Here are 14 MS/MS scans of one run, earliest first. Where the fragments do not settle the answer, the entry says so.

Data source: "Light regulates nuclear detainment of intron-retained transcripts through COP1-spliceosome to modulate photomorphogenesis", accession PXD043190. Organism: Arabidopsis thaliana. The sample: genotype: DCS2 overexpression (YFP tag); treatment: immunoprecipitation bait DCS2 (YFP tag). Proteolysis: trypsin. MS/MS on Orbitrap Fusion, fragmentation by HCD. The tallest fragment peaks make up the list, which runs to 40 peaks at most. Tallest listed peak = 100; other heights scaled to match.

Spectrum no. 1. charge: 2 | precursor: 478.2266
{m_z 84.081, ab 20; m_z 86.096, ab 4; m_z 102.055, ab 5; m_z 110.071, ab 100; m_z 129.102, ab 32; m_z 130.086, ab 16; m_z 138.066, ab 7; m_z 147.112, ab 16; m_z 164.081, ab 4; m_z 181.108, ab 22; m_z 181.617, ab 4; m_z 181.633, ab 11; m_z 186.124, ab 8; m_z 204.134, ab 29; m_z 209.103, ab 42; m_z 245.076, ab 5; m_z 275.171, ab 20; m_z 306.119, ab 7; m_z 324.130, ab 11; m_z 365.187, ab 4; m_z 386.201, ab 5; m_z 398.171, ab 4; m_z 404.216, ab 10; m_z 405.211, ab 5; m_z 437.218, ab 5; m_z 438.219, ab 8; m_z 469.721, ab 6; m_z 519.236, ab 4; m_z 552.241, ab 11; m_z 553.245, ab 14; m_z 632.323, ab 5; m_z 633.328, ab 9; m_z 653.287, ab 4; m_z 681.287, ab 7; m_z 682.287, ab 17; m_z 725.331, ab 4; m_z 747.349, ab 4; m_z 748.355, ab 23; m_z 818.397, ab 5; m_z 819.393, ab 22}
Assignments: 84.081 (Imm-K-NH3) | 86.096 (Imm-L/I) | 102.055 (Imm-E) | 110.071 (Imm-H) | 129.102 (y(1)-H2O+) | 130.086 (y(1)-NH3+) | 147.112 (y(1)+) | 181.108 (a(2)+) | 186.124 (y(2)-H2O+) | 204.134 (y(2)+) | 209.103 (b(2)+) | 245.076 (internal DE) | 275.171 (y(3)+) | 306.119 (b(3)-H2O+) | 324.130 (b(3)+) | 386.201 (y(4)-H2O+) | 404.216 (y(4)+) | 437.218 (b(4)+) | 519.236 (y(5)+) | 552.241 (b(5)+) | 632.323 (y(6)+) | 653.287 (a(6)+) | 681.287 (b(6)+) | 747.349 (y(7)+) | 818.397 (y(8)+)
Candidate: HADIDEAGK (firm)
Termini: one end was not made by the enzyme

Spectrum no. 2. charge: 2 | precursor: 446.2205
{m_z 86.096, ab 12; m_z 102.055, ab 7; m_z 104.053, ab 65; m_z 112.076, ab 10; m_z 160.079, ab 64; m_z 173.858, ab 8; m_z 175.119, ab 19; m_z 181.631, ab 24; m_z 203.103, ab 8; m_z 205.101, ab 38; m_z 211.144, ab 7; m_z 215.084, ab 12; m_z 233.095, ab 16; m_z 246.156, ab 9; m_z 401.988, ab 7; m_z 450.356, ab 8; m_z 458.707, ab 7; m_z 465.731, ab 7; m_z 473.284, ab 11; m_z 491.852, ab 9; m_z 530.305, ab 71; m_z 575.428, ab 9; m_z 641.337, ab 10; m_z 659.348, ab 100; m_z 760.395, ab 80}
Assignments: 86.096 (Imm-L/I) | 102.055 (Imm-E) | 104.053 (Imm-M) | 175.119 (y(1)+) | 205.101 (a(2)+) | 215.084 (b(2)-H2O+) | 233.095 (b(2)+) | 246.156 (y(2)+) | 473.284 (y(4)+) | 530.305 (y(5)+) | 641.337 (y(6)-H2O+) | 659.348 (y(6)+) | 760.395 (y(7)+)
Candidate: MTEGNIAR (firm)
Termini: one end was not made by the enzyme

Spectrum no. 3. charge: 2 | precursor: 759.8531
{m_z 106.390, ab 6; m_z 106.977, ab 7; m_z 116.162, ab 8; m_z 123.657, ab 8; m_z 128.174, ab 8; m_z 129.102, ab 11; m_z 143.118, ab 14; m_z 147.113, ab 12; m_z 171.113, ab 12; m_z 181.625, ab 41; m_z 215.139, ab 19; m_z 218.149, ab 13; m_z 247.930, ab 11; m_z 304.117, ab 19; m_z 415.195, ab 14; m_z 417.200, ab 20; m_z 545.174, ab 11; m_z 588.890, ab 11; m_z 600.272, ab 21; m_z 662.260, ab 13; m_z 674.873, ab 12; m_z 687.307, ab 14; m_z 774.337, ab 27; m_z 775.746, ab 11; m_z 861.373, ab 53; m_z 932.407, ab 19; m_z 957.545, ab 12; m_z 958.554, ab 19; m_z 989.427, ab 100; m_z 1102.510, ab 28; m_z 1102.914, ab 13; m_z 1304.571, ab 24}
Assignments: 129.102 (y(1)-H2O+) | 143.118 (internal LG-CO) | 147.113 (y(1)+) | 171.113 (internal LG) | 215.139 (b(2)+) | 415.195 (y(4)+) | 417.200 (b(4)+) | 600.272 (y(7)+) | 687.307 (y(8)+) | 774.337 (y(9)+) | 861.373 (y(10)+) | 932.407 (y(11)+) | 989.427 (y(12)+) | 1102.510 (y(13)+) | 1304.571 (y(15)+)
Candidate: LTSDLGASSSGGAN[-17.0265]NGK (speculative) / LTSDLGASSSGGANN[-17.0265]GK (speculative)

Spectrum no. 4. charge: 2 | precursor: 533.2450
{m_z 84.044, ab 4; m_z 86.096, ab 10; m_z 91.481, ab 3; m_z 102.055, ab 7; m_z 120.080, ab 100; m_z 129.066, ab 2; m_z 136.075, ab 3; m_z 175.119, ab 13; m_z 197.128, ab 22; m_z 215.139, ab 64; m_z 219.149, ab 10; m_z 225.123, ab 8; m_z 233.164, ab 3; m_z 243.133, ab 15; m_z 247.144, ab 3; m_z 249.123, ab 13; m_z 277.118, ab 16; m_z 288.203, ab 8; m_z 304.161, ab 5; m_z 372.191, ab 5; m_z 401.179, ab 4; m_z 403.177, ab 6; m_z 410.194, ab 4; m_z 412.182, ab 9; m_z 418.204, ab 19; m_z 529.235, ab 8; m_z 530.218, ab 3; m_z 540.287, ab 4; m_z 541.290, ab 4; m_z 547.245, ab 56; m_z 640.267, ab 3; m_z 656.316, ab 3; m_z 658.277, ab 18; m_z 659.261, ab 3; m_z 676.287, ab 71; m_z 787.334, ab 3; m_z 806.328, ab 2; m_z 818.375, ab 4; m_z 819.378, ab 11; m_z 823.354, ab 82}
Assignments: 84.044 (Imm-E-H2O) | 86.096 (Imm-L/I) | 102.055 (a(1)+) | 120.080 (Imm-F) | 175.119 (y(1)+) | 215.139 (a(2)+) | 225.123 (b(2)-H2O+) | 243.133 (b(2)+) | 249.123 (internal FE-CO) | 277.118 (internal FE) | 304.161 (y(2)+) | 372.191 (b(3)-H2O+) | 401.179 (y(3)-NH3+) | 403.177 (y(6)-H2O++) | 412.182 (y(6)++) | 418.204 (y(3)+) | 529.235 (y(4)-H2O+) | 530.218 (y(4)-NH3+) | 547.245 (y(4)+) | 658.277 (y(5)-H2O+) | 659.261 (y(5)-NH3+) | 676.287 (y(5)+) | 806.328 (y(6)-NH3+) | 823.354 (y(6)+)
Candidate: ELFEENER (firm)
Termini: one end was not made by the enzyme

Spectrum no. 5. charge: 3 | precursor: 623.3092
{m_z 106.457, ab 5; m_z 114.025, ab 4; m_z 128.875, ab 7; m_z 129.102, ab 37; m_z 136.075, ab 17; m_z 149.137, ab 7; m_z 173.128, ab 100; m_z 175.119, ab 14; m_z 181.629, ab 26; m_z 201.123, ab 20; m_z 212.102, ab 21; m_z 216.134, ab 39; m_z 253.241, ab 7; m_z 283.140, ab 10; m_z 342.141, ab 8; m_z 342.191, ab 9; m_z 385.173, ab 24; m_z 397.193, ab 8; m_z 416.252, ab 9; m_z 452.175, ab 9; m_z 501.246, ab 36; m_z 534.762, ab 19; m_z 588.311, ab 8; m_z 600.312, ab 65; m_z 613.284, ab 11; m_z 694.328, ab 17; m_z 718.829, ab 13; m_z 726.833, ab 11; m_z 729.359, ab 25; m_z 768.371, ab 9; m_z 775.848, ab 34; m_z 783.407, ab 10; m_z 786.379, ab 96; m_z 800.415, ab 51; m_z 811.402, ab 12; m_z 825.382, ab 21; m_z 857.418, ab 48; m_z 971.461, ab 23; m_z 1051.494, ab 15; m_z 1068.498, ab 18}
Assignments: 136.075 (Imm-Y) | 173.128 (a(2)+) | 175.119 (y(1)+) | 201.123 (b(2)+) | 212.102 (internal PN) | 216.134 (internal SK) | 283.140 (internal PNA) | 385.173 (internal PATD) | 416.252 (b(4)+) | 501.246 (y(3)+) | 534.762 (y(9)++) | 600.312 (y(4)+) | 726.833 (y(13)++) | 729.359 (y(5)+) | 768.371 (y(6)-H2O+) | 786.379 (y(6)+) | 800.415 (b(8)+) | 857.418 (y(7)+) | 971.461 (y(8)+) | 1051.494 (y(9)-NH3+)
Candidate: SISKPATDPNAGEVYYR (firm)
Termini: one end was not made by the enzyme

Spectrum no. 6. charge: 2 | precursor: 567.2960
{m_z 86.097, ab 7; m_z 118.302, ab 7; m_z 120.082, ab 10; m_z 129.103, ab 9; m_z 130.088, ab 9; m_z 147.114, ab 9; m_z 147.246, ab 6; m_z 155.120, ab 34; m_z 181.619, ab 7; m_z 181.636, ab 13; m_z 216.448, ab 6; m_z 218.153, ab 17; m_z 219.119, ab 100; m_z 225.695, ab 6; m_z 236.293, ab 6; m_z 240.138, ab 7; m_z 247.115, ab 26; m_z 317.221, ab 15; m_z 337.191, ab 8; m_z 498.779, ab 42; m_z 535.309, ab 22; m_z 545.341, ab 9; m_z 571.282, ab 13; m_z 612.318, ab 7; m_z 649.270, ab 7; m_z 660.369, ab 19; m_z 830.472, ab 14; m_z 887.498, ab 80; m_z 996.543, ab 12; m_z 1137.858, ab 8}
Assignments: 86.097 (Imm-L/I) | 129.103 (y(1)-H2O+) | 130.088 (y(1)-NH3+) | 147.114 (y(1)+) | 218.153 (y(2)+) | 219.119 (a(2)+) | 240.138 (b(3)-CH4SO+) | 247.115 (b(2)+) | 317.221 (y(3)+) | 535.309 (precursor-CH4SO++) | 545.341 (y(5)+) | 660.369 (y(6)+) | 830.472 (y(8)+) | 887.498 (y(9)+)
Candidate: M[+15.9949]VGGIDEVVAK (firm)
Termini: one end was not made by the enzyme

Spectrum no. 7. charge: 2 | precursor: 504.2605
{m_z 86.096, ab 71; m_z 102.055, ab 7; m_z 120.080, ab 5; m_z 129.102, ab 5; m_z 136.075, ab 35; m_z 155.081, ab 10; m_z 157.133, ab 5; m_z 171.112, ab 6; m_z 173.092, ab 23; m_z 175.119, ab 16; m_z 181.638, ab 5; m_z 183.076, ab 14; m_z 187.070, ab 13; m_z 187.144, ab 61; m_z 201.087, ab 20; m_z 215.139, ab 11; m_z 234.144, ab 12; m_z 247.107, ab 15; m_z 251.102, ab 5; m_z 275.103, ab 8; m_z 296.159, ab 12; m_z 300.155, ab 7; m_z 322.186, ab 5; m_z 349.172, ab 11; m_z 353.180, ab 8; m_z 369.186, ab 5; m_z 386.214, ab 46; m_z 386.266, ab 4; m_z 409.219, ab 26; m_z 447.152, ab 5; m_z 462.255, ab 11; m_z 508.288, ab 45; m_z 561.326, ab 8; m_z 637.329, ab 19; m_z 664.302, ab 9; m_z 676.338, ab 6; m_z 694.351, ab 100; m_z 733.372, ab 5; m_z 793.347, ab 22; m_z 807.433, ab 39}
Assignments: 86.096 (Imm-L/I) | 102.055 (a(1)+) | 120.080 (Imm-F) | 171.112 (internal LG) | 173.092 (a(2)+) | 175.119 (y(1)+) | 183.076 (b(2)-H2O+) | 187.070 (internal GE) | 201.087 (b(2)+) | 296.159 (b(3)-H2O+) | 300.155 (internal LGE) | 322.186 (y(2)+) | 353.180 (b(4)-H2O+) | 409.219 (y(3)+) | 508.288 (y(4)+) | 637.329 (y(5)+) | 676.338 (y(6)-H2O+) | 694.351 (y(6)+) | 807.433 (y(7)+)
Candidate: EALGEVSFR (firm)
Termini: one end was not made by the enzyme

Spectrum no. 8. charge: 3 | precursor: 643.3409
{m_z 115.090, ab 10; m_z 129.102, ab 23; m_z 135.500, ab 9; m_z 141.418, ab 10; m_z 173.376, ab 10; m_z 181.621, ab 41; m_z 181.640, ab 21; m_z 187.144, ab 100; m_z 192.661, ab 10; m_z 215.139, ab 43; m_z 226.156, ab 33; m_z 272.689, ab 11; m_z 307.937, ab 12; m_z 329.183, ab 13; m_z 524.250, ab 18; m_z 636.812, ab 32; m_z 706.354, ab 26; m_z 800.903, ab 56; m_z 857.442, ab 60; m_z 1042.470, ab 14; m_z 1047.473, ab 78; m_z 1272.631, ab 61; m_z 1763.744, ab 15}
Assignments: 187.144 (a(2)+) | 215.139 (b(2)+) | 226.156 (internal PK) | 329.183 (internal IGGT) | 524.250 (y(9)++) | 636.812 (y(11)++) | 706.354 (y(6)+) | 800.903 (y(15)++) | 857.442 (y(16)++) | 1047.473 (y(9)+) | 1272.631 (y(11)+)
Candidate: TIIGGTIPKPEDAPESFR (good)
Termini: one end was not made by the enzyme

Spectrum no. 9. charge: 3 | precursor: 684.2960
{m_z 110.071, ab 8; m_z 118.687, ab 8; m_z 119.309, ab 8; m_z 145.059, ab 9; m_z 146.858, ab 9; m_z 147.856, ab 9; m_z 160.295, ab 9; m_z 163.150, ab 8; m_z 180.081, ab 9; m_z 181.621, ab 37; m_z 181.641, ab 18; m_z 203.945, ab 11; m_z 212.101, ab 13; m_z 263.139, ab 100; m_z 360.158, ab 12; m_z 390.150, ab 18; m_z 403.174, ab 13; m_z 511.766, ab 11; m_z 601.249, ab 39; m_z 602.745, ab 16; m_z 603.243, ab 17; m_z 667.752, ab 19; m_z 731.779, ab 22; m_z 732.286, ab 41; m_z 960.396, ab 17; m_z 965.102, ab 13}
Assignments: 110.071 (Imm-H) | 212.101 (internal PN) | 263.139 (y(2)+) | 360.158 (y(3)-NH3+) | 390.150 (b(3)+) | 601.249 (b(5)+) | 731.779 (b(12)++) | 960.396 (b(8)+)
Candidate: HHDPNPFDEDEEIVNPF (good)
Termini: one end was not made by the enzyme

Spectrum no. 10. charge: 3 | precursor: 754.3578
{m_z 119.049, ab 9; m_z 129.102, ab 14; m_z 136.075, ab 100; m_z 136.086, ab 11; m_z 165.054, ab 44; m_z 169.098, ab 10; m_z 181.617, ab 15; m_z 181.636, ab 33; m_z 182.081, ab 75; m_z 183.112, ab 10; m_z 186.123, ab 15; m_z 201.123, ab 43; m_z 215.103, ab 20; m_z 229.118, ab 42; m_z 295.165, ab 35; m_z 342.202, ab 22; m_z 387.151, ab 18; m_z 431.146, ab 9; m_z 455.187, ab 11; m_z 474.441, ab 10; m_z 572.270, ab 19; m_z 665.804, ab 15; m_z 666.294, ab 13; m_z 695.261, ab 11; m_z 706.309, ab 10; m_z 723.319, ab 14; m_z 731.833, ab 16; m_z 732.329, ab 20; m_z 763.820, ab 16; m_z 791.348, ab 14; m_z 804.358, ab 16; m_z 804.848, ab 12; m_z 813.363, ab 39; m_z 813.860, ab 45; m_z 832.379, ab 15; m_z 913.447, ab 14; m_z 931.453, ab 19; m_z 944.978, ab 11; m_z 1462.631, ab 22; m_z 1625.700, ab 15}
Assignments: 136.075 (Imm-Y) | 182.081 (y(1)+) | 183.112 (internal VT-H2O) | 186.123 (internal GK) | 201.123 (internal VT) | 215.103 (b(2)+) | 229.118 (internal ID) | 295.165 (y(2)+) | 342.202 (internal IID) | 387.151 (b(4)+) | 572.270 (b(6)+) | 665.804 (b(13)-H2O++) | 666.294 (b(13)-NH3++) | 723.319 (b(14)-NH3++) | 731.833 (b(14)++) | 732.329 (b(14)++ isotope) | 804.358 (b(15)-H2O++) | 804.848 (b(15)-NH3++) | 813.363 (b(15)++) | 813.860 (b(15)++ isotope) | 832.379 (b(8)+) | 913.447 (b(9)-H2O+) | 931.453 (b(9)+) | 1462.631 (b(14)+) | 1625.700 (b(15)+)
Candidate: VDGDGKPYVTDNSNYIIDLY (good)
Termini: one end was not made by the enzyme

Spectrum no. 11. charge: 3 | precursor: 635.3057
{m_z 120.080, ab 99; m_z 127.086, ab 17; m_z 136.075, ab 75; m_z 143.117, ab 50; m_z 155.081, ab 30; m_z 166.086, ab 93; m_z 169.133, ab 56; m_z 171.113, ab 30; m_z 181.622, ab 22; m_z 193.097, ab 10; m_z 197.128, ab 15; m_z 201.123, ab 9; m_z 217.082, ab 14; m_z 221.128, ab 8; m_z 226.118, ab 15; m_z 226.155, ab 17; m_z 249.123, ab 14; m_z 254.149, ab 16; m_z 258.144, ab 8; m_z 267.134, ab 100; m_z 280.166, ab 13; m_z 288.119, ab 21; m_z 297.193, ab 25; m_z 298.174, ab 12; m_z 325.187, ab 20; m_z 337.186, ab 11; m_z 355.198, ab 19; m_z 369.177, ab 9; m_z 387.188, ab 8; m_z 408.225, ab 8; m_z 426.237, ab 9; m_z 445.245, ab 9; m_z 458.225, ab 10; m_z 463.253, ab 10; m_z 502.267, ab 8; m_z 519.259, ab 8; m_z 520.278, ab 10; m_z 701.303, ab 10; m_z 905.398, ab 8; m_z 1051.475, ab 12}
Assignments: 120.080 (Imm-F) | 127.086 (internal GP-CO) | 136.075 (Imm-Y) | 143.117 (a(2)+) | 155.081 (internal GP) | 166.086 (y(1)+) | 169.133 (internal PV-CO) | 171.113 (b(2)+) | 197.128 (internal PV) | 201.123 (internal VT) | 217.082 (internal SE) | 226.118 (internal AGP) | 249.123 (y(2)-H2O+) | 254.149 (internal GPV) | 258.144 (b(3)+) | 267.134 (y(2)+) | 280.166 (internal PVT-H2O) | 288.119 (internal SEA) | 298.174 (internal PVT) | 325.187 (internal VAGP) | 355.198 (internal GPVT) | 369.177 (b(4)-H2O+) | 387.188 (b(4)+) | 445.245 (y(4)-H2O+) | 458.225 (b(5)+) | 463.253 (y(4)+) | 502.267 (y(5)-H2O+) | 520.278 (y(5)+) | 701.303 (b(8)-H2O+) | 905.398 (b(10)-H2O+) | 1051.475 (b(12)+)
Candidate: AVSEASSSFGAGYVAGPVTF (good)
Termini: one end was not made by the enzyme

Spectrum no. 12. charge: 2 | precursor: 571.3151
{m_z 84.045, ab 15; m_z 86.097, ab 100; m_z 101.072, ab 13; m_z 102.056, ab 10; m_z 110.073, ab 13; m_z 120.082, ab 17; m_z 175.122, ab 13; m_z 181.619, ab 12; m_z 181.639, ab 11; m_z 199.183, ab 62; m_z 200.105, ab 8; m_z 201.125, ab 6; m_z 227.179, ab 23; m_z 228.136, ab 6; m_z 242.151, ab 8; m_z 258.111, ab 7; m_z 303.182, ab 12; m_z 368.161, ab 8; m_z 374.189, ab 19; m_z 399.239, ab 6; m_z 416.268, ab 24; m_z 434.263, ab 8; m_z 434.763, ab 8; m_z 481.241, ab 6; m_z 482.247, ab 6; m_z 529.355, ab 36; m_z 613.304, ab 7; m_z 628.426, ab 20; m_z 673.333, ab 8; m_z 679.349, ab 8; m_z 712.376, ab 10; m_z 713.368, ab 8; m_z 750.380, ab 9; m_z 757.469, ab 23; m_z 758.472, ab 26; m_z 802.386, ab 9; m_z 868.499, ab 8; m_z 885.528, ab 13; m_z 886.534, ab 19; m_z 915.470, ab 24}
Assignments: 84.045 (Imm-E-H2O) | 86.097 (Imm-L/I) | 102.056 (Imm-E) | 110.073 (Imm-H) | 120.082 (Imm-F) | 199.183 (a(2)+) | 227.179 (b(2)+) | 374.189 (y(3)+) | 802.386 (y(7)+) | 915.470 (y(8)+)
Candidate: LILEDALHAF (fair)

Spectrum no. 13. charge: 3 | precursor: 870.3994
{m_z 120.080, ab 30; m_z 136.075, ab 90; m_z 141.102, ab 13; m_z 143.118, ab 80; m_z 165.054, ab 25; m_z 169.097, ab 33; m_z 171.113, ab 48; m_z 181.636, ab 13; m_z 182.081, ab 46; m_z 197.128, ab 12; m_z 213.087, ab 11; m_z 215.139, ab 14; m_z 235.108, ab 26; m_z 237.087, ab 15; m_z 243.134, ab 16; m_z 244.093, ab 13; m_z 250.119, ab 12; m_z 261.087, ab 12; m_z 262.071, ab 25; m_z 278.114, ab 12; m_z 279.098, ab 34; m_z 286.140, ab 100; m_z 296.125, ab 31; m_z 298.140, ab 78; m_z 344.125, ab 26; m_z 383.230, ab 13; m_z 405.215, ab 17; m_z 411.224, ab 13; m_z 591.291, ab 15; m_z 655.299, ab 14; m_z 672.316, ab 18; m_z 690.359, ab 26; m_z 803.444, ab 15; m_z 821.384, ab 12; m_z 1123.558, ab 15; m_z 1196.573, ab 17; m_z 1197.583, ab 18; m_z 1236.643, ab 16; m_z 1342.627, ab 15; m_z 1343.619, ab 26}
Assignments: 120.080 (Imm-F) | 136.075 (Imm-Y) | 141.102 (internal PA-CO) | 143.118 (a(2)+) | 169.097 (internal PA) | 171.113 (b(2)+) | 182.081 (y(1)+) | 213.087 (internal PD) | 215.139 (internal EI-CO) | 243.134 (internal EI) | 244.093 (internal EN) | 278.114 (y(2)-H2O+) | 279.098 (y(2)-NH3+) | 286.140 (b(3)+) | 296.125 (y(2)+) | 298.140 (internal PAE) | 411.224 (internal PAEI) | 591.291 (internal PDIQH) | 690.359 (internal PDIQHV)
Candidate: GLDFPDIQHVINYDM[+15.9949]PAEIENY (tentative)

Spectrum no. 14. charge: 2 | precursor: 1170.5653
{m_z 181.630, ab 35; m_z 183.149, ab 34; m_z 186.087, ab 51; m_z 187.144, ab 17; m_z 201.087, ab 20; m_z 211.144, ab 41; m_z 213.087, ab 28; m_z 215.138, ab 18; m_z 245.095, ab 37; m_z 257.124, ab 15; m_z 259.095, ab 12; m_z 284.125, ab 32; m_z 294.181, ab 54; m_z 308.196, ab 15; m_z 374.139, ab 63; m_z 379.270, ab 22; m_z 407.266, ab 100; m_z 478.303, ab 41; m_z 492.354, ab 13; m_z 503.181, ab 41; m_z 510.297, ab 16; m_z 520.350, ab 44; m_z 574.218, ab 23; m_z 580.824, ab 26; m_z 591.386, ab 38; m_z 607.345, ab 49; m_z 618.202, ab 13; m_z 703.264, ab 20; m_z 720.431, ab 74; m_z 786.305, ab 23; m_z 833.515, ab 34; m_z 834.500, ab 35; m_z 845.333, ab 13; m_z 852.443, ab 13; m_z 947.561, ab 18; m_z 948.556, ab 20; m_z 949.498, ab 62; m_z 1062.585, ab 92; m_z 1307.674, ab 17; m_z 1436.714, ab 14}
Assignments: 183.149 (a(2)+) | 211.144 (b(2)+) | 257.124 (internal ANA) | 294.181 (internal PPV) | 308.196 (b(3)+) | 374.139 (internal PM[+15.9949]E) | 379.270 (a(4)+) | 407.266 (b(4)+) | 478.303 (internal PPVLA) | 492.354 (a(5)+) | 503.181 (internal PM[+15.9949]EE) | 520.350 (b(5)+) | 574.218 (internal PM[+15.9949]EEA) | 591.386 (b(6)+) | 607.345 (internal PPVLAE) | 703.264 (internal PM[+15.9949]EEAE) | 720.431 (b(7)+) | 833.515 (b(8)+) | 947.561 (b(9)+) | 948.556 (b(9)+ isotope) | 1062.585 (b(10)+)
Candidate: IPPVLAELNDPM[+15.9949]EEAETIANAS (good)
Termini: one end was not made by the enzyme